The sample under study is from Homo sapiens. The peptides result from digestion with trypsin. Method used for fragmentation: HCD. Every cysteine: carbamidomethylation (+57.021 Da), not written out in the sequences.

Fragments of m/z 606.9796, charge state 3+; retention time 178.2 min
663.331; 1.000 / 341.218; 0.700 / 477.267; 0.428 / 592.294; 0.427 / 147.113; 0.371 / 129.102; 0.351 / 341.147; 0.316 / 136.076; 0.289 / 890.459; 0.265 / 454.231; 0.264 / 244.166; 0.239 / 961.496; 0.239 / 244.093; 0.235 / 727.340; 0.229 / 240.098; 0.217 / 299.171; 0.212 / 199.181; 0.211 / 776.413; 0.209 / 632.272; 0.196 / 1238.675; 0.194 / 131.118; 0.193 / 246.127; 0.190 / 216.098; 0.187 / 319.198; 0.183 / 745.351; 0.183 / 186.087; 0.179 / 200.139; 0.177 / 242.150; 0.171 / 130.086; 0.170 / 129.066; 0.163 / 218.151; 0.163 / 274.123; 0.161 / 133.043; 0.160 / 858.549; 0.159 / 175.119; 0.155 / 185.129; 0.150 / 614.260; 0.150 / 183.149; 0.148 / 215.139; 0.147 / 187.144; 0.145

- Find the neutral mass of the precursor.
  (m/z − 1.00728) × 3 = 1817.917 Da.

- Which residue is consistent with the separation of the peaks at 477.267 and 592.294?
  The spacing of 115.027 matches aspartate (D), whose residue mass is 115.027.

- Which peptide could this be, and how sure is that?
  EQTLCILANIADGTTAK (confidence 0.99)

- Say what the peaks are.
  663.331: y7, 477.267: y5, 592.294: y6, 147.113: y1, 129.102: y1-H2O, 341.147: b3-H2O, 890.459: y9, 454.231: b4-H2O, 961.496: y10, 244.093: ADG internal, 727.340: b6-H2O, 240.098: b2-H2O, 299.171: LAN internal, 776.413: y8, 632.272: b5, 246.127: LC-CO internal, 319.198: y3, 745.351: b6, 186.087: AN internal, 200.139: y2-H2O, 130.086: y1-NH3, 218.151: y2, 274.123: LC internal, 133.043: C(cam) immonium, 185.129: LA internal, 614.260: b5-H2O, 215.139: TL internal, 187.144: TL-CO internal

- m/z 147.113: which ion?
  The signal at m/z 147.113 corresponds to y1, namely the last residue (K), charge 1+.

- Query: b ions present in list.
  b5 and b6.